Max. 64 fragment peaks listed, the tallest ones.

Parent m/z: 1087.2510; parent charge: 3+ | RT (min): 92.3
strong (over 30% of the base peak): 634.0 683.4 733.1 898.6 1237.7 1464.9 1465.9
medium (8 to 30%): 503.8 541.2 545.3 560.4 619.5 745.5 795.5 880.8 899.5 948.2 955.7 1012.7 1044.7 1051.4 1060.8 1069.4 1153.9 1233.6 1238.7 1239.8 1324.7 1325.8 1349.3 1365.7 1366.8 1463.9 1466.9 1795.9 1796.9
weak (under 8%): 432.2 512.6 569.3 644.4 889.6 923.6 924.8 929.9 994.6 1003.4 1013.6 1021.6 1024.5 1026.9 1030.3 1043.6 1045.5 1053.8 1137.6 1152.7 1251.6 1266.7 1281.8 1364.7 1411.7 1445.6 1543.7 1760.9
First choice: [TMTpro]-DLYVQTLQ[Deamidated]VVPAESSSPQGPLTVLQER, 98%
Modifications: a TMTpro tag on the N-terminus and deamidation on Q8; Calculated mass: 3258.7308 Da; Precursor mass error: +0.1 ppm; Explained intensity: 75%; Backbone bonds with an ion: 17 of 26; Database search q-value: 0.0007; From protein: Arrestin-C (ARR3, P36575); Position in protein: 74-100; Measured neutral mass: 3258.731 Da; Residues whose order the peaks leave open: D1-V4, P11-S14, P20-L21, Q25-R27
Fragment matches:
b10	1464.9
y17^2	898.6
b10 isotope	1465.9
b9^2	683.4
y11	1237.7
b10^2	733.1
b8^2	634.0
y11 isotope	1238.7
b9	1365.7
y9	1012.7
y17	1795.9
y11^2	619.5
y17 isotope	1796.9
b9 isotope	1366.8
y12	1324.7
y18^2	948.2
b4	795.5
y4	545.3
y6	745.5
b23-18^2	1349.3
y8	955.7
b17^2	1060.8
y12 isotope	1325.8
y23^2	1233.6
y9-18	994.6
b5	923.6
b7	1137.6
y17-18^2	889.6
y9 isotope	1013.6
b6	1024.5
y13	1411.7
b8	1266.7
b7^2	569.3
y3	432.2
y5	644.4

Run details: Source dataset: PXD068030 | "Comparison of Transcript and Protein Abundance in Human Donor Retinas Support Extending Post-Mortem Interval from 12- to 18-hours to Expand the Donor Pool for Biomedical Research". Organism of origin: Homo sapiens. Sample details: material: retina (macular punch inferior to fovea); mixed in multiplex: post-mortem interval 12 h and 18 h, 7 donors; fraction: high pH fraction 24% acetonitrile. The peptides come from proteins digested with trypsin. Spectra were recorded on Orbitrap Eclipse using CID fragmentation. Low-resolution MS/MS; allow 0.5 m/z on fragment masses.